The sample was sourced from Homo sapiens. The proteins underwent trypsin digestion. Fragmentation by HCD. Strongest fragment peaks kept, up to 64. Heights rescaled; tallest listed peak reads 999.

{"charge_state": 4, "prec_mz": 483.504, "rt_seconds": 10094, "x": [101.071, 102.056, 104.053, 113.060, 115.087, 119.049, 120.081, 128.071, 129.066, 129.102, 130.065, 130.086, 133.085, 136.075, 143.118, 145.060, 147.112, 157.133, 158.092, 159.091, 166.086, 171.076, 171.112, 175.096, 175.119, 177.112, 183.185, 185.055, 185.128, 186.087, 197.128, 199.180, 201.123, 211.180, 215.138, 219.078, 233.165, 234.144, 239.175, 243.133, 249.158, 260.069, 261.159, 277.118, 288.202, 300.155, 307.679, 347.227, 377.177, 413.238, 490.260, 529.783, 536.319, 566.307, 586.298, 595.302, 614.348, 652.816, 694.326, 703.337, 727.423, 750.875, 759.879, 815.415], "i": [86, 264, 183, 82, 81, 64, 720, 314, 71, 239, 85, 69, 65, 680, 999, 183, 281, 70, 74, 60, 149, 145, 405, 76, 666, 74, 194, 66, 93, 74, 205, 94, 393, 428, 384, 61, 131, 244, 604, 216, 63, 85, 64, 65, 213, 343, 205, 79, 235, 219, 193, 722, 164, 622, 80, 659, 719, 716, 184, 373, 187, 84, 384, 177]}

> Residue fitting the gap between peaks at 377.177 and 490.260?
The residue mass of leucine or isoleucine (L/I) is 113.084, which matches the gap of 113.083.

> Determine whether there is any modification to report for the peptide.
No, there is none to report.

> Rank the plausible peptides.
1. GIEILTDMSRPVELSDR [99%]

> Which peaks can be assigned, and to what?
y1 = 175.119, y3 = 377.177, y4 = 490.260, y7 = 815.415, y9^2+ = 529.783, y10^2+ = 595.302, y11^2+ = 652.816, y12^2+ = 703.337, y13^2+ = 759.879, b2 = 171.112, b3 = 300.155, b4 = 413.238, y1-NH3 = 158.092, y10-H2O^2+ = 586.298, y12-H2O^2+ = 694.326, y13-H2O^2+ = 750.875, a2 = 143.118, internal PV = 197.128, internal LS = 201.123, internal LT = 215.138, internal MS = 219.078, internal IE = 243.133, Imm-E = 102.056, Imm-M = 104.053

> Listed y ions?
y1, y3, y4, y7, y9, y10, y11, y12 and y13.